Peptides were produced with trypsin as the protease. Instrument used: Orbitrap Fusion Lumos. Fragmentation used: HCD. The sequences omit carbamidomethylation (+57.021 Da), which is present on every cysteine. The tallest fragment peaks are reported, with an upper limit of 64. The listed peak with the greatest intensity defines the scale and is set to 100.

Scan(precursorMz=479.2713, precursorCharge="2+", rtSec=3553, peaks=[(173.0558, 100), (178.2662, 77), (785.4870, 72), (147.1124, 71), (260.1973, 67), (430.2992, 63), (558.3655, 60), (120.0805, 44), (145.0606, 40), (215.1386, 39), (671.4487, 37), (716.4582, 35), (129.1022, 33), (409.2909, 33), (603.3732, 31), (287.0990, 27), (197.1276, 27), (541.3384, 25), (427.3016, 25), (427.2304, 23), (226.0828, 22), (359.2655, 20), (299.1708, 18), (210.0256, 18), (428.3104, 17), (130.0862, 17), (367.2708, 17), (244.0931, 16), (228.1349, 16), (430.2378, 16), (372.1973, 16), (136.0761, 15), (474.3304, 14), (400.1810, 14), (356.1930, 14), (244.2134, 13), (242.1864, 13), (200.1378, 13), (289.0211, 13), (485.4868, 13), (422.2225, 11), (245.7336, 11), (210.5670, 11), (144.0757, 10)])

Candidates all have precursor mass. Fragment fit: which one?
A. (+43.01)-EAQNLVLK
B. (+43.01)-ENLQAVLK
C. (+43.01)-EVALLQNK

Candidate B, (+43.01)-ENLQAVLK. Totals of matched b and y ions: 6 for A, 10 for B and 3 for C.

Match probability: 0.90
Peak annotations:
* 129.10 = y1-H2O+
* 130.09 = y1-NH3+
* 145.06 = a1+
* 147.11 = y1+
* 173.06 = b1+
* 200.14 = int(NL-CO)
* 228.13 = int(NL)
* 242.19 = y2-H2O+
* 260.20 = y2+
* 287.10 = b2+
* 299.17 = int(QAV)
* 356.19 = int(NLQ)
* 359.27 = y3+
* 400.18 = b3+
* 427.23 = int(NLQA)
* 430.30 = y4+
* 541.34 = y5-NH3+
* 558.37 = y5+
* 671.45 = y6+
* 785.49 = y7+